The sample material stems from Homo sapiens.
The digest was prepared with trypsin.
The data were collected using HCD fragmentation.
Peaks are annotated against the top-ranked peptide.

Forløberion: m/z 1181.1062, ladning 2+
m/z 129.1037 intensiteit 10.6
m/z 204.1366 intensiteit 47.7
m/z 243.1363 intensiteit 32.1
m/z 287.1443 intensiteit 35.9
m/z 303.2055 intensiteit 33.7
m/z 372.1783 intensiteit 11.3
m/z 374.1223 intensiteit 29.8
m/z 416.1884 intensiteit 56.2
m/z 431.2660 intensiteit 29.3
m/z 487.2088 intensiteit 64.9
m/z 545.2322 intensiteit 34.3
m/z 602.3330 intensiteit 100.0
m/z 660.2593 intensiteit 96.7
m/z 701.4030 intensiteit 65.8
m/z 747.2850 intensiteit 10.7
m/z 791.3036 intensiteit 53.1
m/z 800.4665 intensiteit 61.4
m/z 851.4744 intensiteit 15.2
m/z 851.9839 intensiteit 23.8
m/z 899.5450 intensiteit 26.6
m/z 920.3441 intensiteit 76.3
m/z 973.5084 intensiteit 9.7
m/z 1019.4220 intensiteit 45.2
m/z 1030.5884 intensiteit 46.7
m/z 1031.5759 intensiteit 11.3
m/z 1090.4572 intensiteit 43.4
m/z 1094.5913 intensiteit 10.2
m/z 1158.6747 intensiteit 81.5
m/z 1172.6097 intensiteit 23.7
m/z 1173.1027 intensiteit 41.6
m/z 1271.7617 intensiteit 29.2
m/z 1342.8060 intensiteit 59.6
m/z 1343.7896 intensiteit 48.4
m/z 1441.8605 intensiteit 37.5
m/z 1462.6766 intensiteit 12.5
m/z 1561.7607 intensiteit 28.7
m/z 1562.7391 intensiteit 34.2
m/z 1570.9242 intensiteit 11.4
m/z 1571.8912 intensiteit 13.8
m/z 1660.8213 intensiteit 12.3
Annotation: y2 +GK = 204.1366, y3 +V = 303.2055, y5 +GA = 431.2660, y7 +GN = 602.3330, y8 +V = 701.4030, y9 +V = 800.4665, y10 +V = 899.5450, y11 +M = 1030.5884, y12 +K = 1158.6747, y13 +I = 1271.7617, y14 +A = 1342.8060, y15 +V = 1441.8605, y16 +E = 1570.9242, y17 2+ +M = 851.4744, y19 2+ +ED = 973.5084, y21 2+ +LE = 1094.5913, b2 +(ac)-ML = 287.1443, b3 +E = 416.1884, b4 +E = 545.2322, b5 +D = 660.2593, b6 +M = 791.3036, b7 +E = 920.3441, b8 +V = 1019.4220, b9 +A = 1090.4572, b12 +IKM = 1462.6766, b13 +V = 1561.7607, b14 +V = 1660.8213, y1-H2O = 129.1037, precursor-NH3 2+ = 1172.6097, internal LE = 243.1363, internal LEE = 372.1783, internal EED = 374.1223, internal LEED = 487.2088, precursor-NH3 2+ M+1 = 1173.1027
Rank 1: (ac)-MLEEDMEVAIKMVVVGNGAVGK - 99%
PTMs: acetylation on the N-terminus
Chemical formula: C101H173N25O33S3
Precursor error: +8.0 ppm
Protein: Ras-related protein Rab-23 (RAB23, Q9ULC3)
Organism: Homo sapiens
Precursor neutral mass: 2360.198 Da